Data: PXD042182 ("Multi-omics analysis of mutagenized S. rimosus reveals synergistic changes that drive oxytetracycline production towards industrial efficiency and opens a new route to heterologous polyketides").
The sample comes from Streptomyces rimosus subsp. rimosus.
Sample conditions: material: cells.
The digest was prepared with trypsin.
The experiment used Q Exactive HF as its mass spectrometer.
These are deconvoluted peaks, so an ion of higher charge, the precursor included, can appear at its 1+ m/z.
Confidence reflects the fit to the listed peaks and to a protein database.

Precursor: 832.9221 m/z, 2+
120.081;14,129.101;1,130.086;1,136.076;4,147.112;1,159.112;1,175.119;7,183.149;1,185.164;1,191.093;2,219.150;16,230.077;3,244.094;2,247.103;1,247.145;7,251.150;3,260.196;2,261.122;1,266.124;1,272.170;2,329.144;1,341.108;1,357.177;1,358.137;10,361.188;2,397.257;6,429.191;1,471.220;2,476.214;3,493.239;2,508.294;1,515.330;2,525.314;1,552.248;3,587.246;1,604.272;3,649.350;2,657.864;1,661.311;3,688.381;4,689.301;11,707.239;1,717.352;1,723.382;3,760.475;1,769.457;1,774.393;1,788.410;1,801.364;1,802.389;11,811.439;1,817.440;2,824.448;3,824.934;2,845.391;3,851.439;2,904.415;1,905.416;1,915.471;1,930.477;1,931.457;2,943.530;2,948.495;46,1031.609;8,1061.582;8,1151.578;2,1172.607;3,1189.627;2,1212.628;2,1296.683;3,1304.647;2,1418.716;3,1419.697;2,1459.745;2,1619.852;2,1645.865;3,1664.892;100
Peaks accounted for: y7 at 948.495, a2 at 219.150, F immonium at 120.081, int PYYQH at 689.301, int PYYQHI at 802.389, int NDQ at 358.137, y8 at 1061.582, b2 at 247.145, y3 at 397.257, Y immonium at 136.076, y5 at 688.381, int PYYQ at 552.248, y11 at 1418.716, b5 at 604.272, b4 at 476.214, y9-17 at 1172.607, y10 at 1304.647, b3 at 361.188, y9 at 1189.627, int NDQL at 471.220, y6 at 851.439, y7-17 at 931.457, y2 at 260.196, y1 at 147.112, int VND at 329.144, y4 at 525.314, y4-17 at 508.294, b5-17 at 587.246, b6 at 717.352, y1-17 at 130.086, y1-18 at 129.101, int YQH at 429.191, int DQL at 357.177
Possible sequences:
* FVNDQLPYYQHIK	99%
Molecular formula: C79H113N19O21
Precursor error: -3.7 ppm
Share of listed intensity explained: 48%
Cleavages seen: 11 of 12
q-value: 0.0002
From protein: Long-chain-fatty-acid--CoA ligase (lcfB1, A0ABY3YSN3)
Residues: 492-504
Taxon: Streptomyces rimosus
Observed mass: 1663.830 Da
Residues the ladder does not order: F1-V2